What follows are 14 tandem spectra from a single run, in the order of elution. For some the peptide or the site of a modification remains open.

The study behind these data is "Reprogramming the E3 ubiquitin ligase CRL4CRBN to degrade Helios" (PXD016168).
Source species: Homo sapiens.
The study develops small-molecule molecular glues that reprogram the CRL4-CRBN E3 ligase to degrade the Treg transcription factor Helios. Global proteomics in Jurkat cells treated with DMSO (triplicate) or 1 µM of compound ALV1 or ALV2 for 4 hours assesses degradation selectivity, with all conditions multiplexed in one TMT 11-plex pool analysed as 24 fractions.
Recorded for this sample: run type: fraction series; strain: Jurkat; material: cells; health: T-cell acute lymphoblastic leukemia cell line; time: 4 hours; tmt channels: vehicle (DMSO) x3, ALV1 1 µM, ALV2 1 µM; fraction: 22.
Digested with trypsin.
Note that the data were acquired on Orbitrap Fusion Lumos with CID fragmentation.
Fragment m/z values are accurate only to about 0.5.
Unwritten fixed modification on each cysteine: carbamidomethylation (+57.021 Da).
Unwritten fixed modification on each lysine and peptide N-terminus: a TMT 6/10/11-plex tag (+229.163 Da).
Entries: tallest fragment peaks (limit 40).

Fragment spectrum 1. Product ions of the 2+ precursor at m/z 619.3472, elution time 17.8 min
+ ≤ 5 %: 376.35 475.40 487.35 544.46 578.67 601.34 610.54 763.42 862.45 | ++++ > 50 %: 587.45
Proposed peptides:
1) ADAM(+15.99)VEK [0.20]
2) MEGESVK [0.20]
Neutral mass: 1236.680 Da
Fragment annotation, taking the likeliest candidate: y1 = 376.35, b6 = 862.45, y3-NH3 = 587.45

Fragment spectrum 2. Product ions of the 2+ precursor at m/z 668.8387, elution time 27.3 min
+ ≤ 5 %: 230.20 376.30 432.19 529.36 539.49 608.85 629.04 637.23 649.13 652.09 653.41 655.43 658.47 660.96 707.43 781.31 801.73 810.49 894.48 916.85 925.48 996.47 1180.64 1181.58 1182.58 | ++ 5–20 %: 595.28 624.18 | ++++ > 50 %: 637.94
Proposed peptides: no confident match
Neutral mass: 1335.663 Da

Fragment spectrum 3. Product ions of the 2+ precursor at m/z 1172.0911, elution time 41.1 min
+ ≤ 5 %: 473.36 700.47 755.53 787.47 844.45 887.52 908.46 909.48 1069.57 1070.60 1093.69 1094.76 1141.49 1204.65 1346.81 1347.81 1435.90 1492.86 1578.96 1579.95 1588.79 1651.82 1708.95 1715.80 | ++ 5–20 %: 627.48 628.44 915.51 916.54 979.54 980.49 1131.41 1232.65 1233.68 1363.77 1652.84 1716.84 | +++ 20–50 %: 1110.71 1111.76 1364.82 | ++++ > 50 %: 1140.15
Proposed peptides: no reliable match
Neutral mass: 2342.168 Da

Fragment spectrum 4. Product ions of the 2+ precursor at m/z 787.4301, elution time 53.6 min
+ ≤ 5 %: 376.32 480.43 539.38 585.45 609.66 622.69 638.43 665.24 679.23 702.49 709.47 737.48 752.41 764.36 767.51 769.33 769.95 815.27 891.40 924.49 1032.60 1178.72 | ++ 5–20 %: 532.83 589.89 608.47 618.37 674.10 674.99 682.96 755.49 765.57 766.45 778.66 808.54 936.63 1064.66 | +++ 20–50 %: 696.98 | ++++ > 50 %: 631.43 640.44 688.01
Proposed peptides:
1) HLSAACQSNK [0.40]
Neutral mass: 1572.846 Da
Fragment annotation: y1 = 376.32, y6 = 936.63, b2 = 480.43, b4 = 638.43, b5 = 709.47, a3 = 539.38, precursor-H2O++ = 778.66

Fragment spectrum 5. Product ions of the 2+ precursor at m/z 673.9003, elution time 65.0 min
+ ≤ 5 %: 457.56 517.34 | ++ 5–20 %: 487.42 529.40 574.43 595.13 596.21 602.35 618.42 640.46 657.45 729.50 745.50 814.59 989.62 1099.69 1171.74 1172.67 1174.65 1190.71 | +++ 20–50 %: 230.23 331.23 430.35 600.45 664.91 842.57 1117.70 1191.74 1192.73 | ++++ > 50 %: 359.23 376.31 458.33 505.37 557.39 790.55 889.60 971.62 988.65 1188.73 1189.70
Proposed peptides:
1) EVVDGLEK [0.85]
Explained intensity: 72%
Bond coverage: 6 of 7
Protein match: Catechol O-methyltransferase (COMT, P21964)
Protein positions: 252-259
Neutral mass: 1345.786 Da
Order taken from the database: D4-G5
Fragment annotation: y1 = 376.31, y2 = 505.37, y3 = 618.42, y5 = 790.55, y6 = 889.60, y7 = 988.65, b1 = 359.23, b2 = 458.33, b3 = 557.39, b5 = 729.50, b6 = 842.57, b7 = 971.62, y2-H2O = 487.42, y3-H2O = 600.45, y4-H2O = 657.45, a1 = 331.23, a2 = 430.35, a3 = 529.40, a6 = 814.59, precursor-H2O++ = 664.91, y7 M+1 = 989.62

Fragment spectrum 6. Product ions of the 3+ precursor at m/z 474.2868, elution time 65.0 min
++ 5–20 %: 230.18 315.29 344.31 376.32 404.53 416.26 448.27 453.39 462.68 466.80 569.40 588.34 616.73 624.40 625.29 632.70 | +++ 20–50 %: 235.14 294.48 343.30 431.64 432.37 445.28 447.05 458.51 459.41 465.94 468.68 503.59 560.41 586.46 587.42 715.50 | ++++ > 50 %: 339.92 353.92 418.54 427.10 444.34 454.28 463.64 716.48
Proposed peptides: not identified
Neutral mass: 1419.839 Da

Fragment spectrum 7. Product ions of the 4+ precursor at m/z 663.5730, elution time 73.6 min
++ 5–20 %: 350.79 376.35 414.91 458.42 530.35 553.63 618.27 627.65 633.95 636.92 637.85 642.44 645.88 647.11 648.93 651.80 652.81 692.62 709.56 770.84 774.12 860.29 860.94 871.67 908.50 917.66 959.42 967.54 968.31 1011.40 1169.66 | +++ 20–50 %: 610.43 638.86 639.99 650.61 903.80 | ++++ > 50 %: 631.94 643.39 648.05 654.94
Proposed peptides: none found
Neutral mass: 2650.263 Da

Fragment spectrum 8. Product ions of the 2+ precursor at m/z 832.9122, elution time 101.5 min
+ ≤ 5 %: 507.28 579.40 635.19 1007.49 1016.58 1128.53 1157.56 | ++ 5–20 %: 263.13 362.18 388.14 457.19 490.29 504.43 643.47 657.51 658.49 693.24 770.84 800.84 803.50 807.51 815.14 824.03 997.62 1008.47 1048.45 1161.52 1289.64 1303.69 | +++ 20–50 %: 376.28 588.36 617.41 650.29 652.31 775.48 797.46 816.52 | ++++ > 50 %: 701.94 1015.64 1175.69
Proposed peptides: none found
Neutral mass: 1663.810 Da

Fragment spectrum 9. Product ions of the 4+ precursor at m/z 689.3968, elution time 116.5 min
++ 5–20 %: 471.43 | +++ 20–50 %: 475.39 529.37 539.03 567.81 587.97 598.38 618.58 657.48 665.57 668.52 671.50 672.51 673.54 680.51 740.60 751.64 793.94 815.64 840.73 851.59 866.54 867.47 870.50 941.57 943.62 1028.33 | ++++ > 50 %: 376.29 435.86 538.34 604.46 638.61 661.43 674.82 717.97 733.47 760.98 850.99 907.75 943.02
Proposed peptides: none found
Neutral mass: 2753.558 Da

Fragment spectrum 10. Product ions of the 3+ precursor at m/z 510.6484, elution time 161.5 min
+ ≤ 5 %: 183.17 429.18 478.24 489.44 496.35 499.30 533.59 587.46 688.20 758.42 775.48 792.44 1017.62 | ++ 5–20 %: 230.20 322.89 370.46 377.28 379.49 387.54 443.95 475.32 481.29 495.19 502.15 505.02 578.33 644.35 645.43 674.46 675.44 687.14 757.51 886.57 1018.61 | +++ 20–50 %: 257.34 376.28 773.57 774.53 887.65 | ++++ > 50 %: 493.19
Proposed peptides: none found
Neutral mass: 1528.923 Da

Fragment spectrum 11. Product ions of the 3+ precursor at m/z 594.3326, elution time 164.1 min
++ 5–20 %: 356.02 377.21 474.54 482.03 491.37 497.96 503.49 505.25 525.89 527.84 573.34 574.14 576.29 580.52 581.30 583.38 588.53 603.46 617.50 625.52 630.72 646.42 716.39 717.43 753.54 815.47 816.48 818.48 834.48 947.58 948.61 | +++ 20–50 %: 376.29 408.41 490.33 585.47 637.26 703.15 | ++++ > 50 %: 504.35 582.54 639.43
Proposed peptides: unknown
Neutral mass: 1779.976 Da

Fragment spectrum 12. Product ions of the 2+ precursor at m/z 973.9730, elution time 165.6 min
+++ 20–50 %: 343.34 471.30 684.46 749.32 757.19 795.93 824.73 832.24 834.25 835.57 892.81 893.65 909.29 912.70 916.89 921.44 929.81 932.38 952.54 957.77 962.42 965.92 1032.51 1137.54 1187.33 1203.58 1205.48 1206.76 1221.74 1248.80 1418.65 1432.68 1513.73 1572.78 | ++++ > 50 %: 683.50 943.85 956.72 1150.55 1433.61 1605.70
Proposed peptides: unassigned
Neutral mass: 1945.931 Da

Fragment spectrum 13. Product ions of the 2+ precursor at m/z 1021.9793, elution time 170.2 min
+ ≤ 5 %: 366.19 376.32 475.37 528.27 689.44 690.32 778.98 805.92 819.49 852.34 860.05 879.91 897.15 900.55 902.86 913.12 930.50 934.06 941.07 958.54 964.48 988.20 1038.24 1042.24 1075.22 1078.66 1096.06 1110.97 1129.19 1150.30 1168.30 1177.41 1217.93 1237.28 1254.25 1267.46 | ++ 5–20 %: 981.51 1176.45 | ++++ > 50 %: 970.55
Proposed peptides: none found
Neutral mass: 2041.944 Da

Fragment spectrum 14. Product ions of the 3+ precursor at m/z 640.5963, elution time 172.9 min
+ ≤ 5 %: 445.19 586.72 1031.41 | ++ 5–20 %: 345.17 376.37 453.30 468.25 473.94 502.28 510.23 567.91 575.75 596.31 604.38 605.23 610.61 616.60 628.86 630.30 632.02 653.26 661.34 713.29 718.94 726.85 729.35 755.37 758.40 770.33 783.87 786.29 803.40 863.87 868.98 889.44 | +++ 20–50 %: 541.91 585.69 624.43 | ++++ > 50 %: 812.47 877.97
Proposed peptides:
1) DPGMGAMGGMGGGM(+15.99)GGGMF [0.50]
2) DPGMGAMGGM(+15.99)GGGMGGGMF [0.35]
Protein match: 60 kDa heat shock protein, mitochondrial (HSPD1, P10809)
Protein positions: 555-573
Neutral mass: 1918.767 Da
Fragment annotation, taking the likeliest candidate: y5 = 468.25, y8 = 729.35, y9 = 786.29, y12 = 1031.41, b1 = 345.17, b4 = 630.30, b6 = 758.40, b7 = 889.44, b8++ = 473.94, b9++ = 502.28, b10++ = 567.91, b11++ = 596.31, b13++ = 653.26, b14++ = 726.85, b15++ = 755.37, b16++ = 783.87, b17++ = 812.47, b18++ = 877.97, b17-H2O++ = 803.40, b18-H2O++ = 868.98